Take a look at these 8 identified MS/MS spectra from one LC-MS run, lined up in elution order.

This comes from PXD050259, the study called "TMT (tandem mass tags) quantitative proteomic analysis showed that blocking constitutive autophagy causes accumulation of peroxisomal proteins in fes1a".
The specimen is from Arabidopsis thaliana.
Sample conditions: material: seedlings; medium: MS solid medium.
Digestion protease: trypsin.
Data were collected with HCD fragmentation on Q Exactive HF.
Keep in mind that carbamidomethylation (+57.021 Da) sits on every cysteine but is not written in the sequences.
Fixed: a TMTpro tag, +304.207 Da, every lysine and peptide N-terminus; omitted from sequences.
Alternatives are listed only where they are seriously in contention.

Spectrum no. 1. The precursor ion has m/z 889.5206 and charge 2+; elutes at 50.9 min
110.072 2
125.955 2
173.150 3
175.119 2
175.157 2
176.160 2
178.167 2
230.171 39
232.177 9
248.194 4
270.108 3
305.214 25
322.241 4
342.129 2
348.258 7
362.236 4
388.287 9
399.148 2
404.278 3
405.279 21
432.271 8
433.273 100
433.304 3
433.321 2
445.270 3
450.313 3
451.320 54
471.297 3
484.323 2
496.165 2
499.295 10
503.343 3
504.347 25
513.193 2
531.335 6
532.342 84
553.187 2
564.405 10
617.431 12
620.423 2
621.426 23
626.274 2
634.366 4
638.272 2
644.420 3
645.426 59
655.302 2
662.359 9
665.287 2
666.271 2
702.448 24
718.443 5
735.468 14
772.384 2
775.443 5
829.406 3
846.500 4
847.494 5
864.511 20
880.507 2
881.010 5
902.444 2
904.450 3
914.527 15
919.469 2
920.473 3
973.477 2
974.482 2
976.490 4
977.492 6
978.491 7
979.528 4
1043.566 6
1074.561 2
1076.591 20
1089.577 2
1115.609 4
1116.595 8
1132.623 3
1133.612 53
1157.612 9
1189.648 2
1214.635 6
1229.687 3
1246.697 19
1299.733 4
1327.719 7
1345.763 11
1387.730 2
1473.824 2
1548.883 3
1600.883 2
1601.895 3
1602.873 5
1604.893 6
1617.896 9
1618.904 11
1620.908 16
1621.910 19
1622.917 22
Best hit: QVIGPDENGLK
Chance of being right: 0.99
Assigned peaks:
- 433.273: b1
- 532.342: b2
- 645.426: b3
- 451.320: y1
- 1133.612: y8
- 305.214: whole tag
- 504.347: a2
- 702.448: b4
- 621.426: y3
- 405.279: a1
- 1076.591: y7
- 864.511: y5
- 1246.697: y9
- 914.527: b6
- 735.468: y4
- 617.431: a3
- 1345.763: y10
- 564.405: y2
- 1157.612: b8
- 1116.595: y8-NH3
- 1327.719: b10
- 1214.635: b9
- 1043.566: b7
- 881.010: p-NH3(2+)
- 718.443: y4-NH3
- 846.500: y5-H2O
- 1115.609: y8-H2O
- 270.108: internal GPD
- 399.148: internal GPDE
- 513.193: internal PDENG
- 626.274: internal PDENGL
- 342.129: internal PDE
- 880.507: p-H2O(2+)

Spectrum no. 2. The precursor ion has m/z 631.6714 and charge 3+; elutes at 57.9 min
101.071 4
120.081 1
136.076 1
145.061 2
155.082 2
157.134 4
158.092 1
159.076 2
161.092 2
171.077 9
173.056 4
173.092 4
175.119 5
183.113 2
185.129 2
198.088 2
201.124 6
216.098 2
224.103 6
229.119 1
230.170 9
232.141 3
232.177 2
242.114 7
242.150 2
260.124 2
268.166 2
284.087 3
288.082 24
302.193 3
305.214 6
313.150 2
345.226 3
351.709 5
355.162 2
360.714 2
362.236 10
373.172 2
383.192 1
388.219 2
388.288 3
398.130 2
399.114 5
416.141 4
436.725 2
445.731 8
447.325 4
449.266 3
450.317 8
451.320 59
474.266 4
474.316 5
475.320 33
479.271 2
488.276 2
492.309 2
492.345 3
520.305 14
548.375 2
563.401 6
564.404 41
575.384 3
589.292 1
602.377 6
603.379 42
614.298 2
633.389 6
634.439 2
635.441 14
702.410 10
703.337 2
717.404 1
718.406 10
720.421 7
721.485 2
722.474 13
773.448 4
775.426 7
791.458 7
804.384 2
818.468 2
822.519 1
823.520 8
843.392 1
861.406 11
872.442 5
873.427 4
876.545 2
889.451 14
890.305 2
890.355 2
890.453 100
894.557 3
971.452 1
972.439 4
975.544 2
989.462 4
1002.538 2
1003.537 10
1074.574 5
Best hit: GSALSALQGTNDEIGR
Chance of being right: 0.99
Assigned peaks:
- 520.305: b3
- 861.406: y8
- 362.236: b1
- 702.410: b5-H2O
- 791.458: b6
- 720.421: b5
- 633.389: b4
- 305.214: whole tag
- 175.119: y1
- 474.266: y4
- 972.439: y9-NH3
- 101.071: imm(Q)
- 773.448: b6-H2O
- 989.462: y9
- 449.266: b2
- 345.226: y3
- 232.141: y2
- 804.384: y7
- 703.337: y6
- 492.309: a3
- 971.452: y9-H2O
- 843.392: y8-H2O
- 589.292: y5
- 158.092: y1-NH3

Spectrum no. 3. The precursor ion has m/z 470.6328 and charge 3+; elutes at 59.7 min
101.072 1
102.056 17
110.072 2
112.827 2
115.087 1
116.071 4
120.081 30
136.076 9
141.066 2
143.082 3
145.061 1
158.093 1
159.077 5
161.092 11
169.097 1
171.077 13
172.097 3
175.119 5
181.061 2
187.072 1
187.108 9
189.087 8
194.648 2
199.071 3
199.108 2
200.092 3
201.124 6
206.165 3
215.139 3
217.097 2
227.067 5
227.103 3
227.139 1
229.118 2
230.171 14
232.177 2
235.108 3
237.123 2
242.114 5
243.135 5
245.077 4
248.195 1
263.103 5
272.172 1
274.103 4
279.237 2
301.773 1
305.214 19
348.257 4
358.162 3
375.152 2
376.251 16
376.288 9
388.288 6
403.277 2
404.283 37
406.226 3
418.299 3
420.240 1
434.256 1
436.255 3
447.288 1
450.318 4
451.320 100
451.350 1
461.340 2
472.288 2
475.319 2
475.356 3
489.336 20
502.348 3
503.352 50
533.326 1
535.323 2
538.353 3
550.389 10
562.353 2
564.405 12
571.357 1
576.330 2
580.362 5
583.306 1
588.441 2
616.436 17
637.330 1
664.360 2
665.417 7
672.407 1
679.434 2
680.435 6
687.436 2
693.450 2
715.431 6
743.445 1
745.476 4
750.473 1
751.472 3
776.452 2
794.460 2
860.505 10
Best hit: VVLEDVK
Chance of being right: 0.99
Assigned peaks:
- 451.320: y1
- 503.352: b2
- 404.283: b1
- 305.214: whole tag
- 102.056: imm(E)
- 616.436: b3
- 860.505: b5
- 550.389: y2
- 376.288: a1
- 665.417: y3
- 227.067: internal ED-H2O
- 243.135: internal LE
- 245.077: internal ED
- 745.476: b4
- 215.139: internal LE-CO
- 475.356: a2
- 358.162: internal LED
- 794.460: y4
- 588.441: a3
- 776.452: y4-H2O

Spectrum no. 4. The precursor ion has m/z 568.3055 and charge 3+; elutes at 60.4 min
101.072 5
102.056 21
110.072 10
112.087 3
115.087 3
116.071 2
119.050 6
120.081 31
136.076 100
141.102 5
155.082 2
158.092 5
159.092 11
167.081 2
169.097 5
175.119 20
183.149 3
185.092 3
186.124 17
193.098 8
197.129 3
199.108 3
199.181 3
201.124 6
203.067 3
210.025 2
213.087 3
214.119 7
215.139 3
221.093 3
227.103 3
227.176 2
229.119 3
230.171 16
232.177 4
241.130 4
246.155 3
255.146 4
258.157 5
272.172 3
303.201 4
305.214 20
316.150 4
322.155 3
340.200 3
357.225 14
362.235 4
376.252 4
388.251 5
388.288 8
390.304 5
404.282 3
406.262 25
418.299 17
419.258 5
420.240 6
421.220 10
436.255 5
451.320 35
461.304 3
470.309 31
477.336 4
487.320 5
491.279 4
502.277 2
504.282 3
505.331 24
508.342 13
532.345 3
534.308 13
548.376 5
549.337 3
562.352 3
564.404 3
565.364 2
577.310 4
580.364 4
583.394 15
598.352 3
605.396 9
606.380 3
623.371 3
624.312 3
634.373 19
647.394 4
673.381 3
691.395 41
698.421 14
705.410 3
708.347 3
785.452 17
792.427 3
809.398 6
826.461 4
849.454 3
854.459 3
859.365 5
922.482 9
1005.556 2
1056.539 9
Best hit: TVEGYSDIIVM(+15.99)R
Chance of being right: 0.99
Assigned peaks:
- 136.076: imm(Y)
- 691.395: b4
- 470.309: y4-CH4SO
- 406.262: b1
- 505.331: b2
- 102.056: imm(E)
- 305.214: whole tag
- 175.119: y1
- 634.373: b3
- 785.452: y7-CH4SO
- 583.394: y5-CH4SO
- 357.225: y3-CH4SO
- 698.421: y6-CH4SO
- 534.308: y4
- 421.220: y3
- 487.320: b2-H2O
- 258.157: y2-CH4SO
- 158.092: y1-NH3
- 647.394: y5
- 826.461: a5
- 316.150: internal SDI
- 477.336: a2
- 606.380: a3
- 854.459: b5
- 673.381: b4-H2O
- 112.087: imm(R-NH3)
- 322.155: y2
- 849.454: y7

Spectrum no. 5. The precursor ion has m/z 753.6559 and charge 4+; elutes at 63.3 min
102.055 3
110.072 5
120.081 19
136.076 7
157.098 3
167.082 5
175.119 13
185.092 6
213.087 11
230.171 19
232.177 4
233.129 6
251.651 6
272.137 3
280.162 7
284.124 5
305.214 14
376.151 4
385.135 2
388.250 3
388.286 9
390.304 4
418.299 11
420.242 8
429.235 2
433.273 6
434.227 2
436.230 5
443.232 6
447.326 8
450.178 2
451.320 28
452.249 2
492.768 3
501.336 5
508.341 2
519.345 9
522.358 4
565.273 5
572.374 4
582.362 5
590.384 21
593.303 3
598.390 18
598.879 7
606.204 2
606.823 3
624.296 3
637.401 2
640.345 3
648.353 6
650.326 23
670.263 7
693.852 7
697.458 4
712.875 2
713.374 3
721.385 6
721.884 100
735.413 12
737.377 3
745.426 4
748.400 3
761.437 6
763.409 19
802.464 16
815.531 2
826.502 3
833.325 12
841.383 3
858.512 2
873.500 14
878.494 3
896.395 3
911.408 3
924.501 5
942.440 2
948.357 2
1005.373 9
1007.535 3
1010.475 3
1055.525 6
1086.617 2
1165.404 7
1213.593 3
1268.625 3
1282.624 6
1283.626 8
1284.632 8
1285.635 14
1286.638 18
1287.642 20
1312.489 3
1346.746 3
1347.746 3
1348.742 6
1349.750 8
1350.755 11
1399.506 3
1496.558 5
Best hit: ITAPDAPYDDDQM(+15.99)KEVFK
Chance of being right: 0.99
Assigned peaks:
- 451.320: y1
- 590.384: b3
- 120.081: imm(F)
- 598.390: y2
- 802.464: b5
- 305.214: whole tag
- 873.500: b6
- 418.299: b1
- 519.345: b2
- 136.076: imm(Y)
- 284.124: internal APD
- 501.336: b2-H2O
- 390.304: a1
- 572.374: b3-H2O
- 376.151: internal PYD
- 697.458: y3
- 737.377: y13(3+)
- 102.055: imm(E)
- 826.502: y4
- 606.204: internal PYDDD

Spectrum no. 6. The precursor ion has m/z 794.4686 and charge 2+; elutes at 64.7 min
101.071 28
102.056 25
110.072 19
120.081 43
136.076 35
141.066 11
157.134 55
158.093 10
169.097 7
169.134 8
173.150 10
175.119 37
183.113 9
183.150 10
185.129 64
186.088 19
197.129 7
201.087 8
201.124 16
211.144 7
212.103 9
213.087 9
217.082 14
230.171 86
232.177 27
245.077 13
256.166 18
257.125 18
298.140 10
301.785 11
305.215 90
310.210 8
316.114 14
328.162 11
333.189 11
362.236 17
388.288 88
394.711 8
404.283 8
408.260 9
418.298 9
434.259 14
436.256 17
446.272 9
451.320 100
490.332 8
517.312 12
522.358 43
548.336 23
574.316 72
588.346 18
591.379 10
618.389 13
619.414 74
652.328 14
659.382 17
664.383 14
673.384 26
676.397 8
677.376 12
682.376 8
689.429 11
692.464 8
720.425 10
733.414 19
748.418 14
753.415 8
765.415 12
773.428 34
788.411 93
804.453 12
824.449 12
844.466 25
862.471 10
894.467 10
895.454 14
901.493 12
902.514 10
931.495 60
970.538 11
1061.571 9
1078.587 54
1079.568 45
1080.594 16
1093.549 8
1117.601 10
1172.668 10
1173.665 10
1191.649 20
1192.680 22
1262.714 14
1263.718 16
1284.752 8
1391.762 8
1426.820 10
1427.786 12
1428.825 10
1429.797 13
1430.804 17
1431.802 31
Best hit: EFTAAIEAK
Chance of being right: 0.90
Assigned peaks:
- 451.320: y1
- 305.215: whole tag
- 120.081: imm(F)
- 522.358: y2
- 102.056: imm(E)
- 434.259: b1
- 824.449: b5
- 753.415: b4
- 682.376: b3

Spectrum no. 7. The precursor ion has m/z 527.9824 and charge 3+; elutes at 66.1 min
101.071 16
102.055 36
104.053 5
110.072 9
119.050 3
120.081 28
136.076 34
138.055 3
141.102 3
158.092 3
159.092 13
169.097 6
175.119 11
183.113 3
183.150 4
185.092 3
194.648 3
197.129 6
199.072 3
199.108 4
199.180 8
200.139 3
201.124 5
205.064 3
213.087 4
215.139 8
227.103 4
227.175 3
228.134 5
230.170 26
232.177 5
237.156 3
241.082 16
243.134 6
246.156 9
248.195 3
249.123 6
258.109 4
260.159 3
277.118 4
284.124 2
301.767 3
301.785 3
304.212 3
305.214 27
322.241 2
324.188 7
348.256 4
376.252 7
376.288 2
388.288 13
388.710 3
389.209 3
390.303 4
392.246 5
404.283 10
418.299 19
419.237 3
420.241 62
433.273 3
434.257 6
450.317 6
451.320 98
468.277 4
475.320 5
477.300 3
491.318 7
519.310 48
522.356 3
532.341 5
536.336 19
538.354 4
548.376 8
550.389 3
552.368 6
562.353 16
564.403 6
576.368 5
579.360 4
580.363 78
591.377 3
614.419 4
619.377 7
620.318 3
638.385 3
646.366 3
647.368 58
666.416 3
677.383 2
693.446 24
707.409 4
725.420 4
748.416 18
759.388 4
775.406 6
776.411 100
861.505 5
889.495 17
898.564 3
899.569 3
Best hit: DVQELIEK
Chance of being right: 0.99
Assigned peaks:
- 776.411: b4
- 451.320: y1
- 580.363: y2
- 420.241: b1
- 647.368: b3
- 519.310: b2
- 102.055: imm(E)
- 305.214: whole tag
- 693.446: y3
- 748.416: a4
- 889.495: b5
- 101.071: imm(Q)
- 562.353: y2-H2O
- 199.180: internal LI-CO
- 215.139: internal EL-CO
- 619.377: a3
- 491.318: a2
- 243.134: internal EL
- 861.505: a5
- 392.246: a1
- 228.134: internal VQ
- 258.109: internal QE
- 759.388: b4-NH3
- 200.139: internal VQ-CO
- 227.175: internal LI

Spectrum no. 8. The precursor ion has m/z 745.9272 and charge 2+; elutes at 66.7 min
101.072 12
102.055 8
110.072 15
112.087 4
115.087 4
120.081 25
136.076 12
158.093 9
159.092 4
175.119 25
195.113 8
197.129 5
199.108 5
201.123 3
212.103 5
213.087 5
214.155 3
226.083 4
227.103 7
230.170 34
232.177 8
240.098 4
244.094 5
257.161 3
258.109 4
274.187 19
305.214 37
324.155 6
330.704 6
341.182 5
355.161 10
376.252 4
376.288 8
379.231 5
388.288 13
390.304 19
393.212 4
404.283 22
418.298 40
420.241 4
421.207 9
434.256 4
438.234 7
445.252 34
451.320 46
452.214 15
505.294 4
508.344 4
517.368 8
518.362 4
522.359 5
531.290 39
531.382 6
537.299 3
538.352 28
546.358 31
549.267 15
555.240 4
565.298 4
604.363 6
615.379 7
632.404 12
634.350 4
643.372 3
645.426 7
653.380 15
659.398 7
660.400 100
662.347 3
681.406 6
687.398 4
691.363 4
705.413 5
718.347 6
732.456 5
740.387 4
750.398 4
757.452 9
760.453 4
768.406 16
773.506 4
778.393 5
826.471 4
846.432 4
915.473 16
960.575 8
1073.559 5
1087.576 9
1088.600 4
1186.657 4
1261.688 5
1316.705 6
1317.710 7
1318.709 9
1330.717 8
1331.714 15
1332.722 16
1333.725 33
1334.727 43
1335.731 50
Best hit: VLQSLDQEVR
Chance of being right: 0.90
Assigned peaks:
- 531.290: y4
- 305.214: whole tag
- 175.119: y1
- 404.283: b1
- 274.187: y2
- 101.072: imm(Q)
- 1087.576: y9
- 158.093: y1-NH3
- 517.368: b2
- 376.288: a1
- 960.575: b6
- 102.055: imm(E)
- 645.426: b3
- 732.456: b4
- 846.432: y7
- 112.087: imm(R-NH3)
- 257.161: y2-NH3